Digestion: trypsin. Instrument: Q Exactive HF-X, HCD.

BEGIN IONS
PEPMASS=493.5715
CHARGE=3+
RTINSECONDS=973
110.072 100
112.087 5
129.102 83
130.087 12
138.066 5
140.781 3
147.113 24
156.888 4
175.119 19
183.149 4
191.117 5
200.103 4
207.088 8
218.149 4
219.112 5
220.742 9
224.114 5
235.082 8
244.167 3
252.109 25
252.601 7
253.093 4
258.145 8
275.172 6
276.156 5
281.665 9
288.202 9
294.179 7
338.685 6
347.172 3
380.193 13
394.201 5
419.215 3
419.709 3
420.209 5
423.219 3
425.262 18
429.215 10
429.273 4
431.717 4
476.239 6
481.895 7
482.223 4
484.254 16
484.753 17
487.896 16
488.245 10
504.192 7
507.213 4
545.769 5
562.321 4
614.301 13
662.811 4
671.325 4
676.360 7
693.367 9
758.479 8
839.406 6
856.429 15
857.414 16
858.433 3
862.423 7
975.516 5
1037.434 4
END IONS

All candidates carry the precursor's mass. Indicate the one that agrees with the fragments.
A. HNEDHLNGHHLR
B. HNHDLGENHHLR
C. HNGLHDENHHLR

B, sequence HNHDLGENHHLR. The counts of b and y ions that match are 8 for A, 16 for B and 10 for C.

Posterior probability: 99%
Peak labels:
175.119: y(1)
288.202: y(2)
425.262: y(3)
562.321: y(4)
281.665: y(4)^2
676.360: y(5)
338.685: y(5)^2
862.423: y(7)
431.717: y(7)^2
975.516: y(8)
545.769: y(9)^2
614.301: y(10)^2
671.325: y(11)^2
252.109: b(2)
504.192: b(4)
252.601: b(4)^2
394.201: y(6)-H2O^2
662.811: y(11)-NH3^2
235.082: b(2)-NH3
224.114: a(2)
487.896: parent-NH3^3
253.093: int(HD)
110.072: imm. H
112.087: imm. R-NH3